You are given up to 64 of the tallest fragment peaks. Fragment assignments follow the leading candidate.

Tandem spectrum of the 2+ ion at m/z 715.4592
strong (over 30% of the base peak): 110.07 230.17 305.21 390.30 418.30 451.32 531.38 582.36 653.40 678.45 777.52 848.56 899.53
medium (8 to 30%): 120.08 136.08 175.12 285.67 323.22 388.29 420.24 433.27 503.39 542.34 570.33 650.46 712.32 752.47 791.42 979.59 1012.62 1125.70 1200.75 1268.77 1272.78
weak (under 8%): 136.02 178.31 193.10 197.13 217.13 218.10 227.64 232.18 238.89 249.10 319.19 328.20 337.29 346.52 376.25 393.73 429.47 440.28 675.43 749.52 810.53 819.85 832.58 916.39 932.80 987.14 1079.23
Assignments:
120.08  imm F
305.21  intact tag
390.30  a1
418.30  b1
451.32  y1
503.39  a2
531.38  b2
582.36  y2
650.46  a3
653.40  y3
678.45  b3
749.52  a4
752.47  y4
777.52  b4
848.56  b5
899.53  y5
979.59  b6
1012.62  y6
Sequences that fit:
- [+304.2071]-LIFVAMK[+304.2071], probability 99%
Theoretical neutral mass: 1428.9024 Da | Precursor mass error: +1.0 ppm | Backbone bonds with an ion: 6 of 6 | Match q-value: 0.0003 | Protein match: Trimeric intracellular cation channel type A (Tmem38a, Q3TMP8) | Protein's organism: Mus musculus | Precursor neutral mass: 1428.904 Da | Stretches of unproven order: none

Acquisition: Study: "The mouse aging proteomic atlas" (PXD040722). Taxon: Mus musculus. Sample conditions: strain: C57BL/6J; genotype: wild type; mixed in run: ages 6, 15, 24 and 30 months. Enzyme used for proteolysis: trypsin. Mass spectrometer used: Orbitrap Fusion Lumos.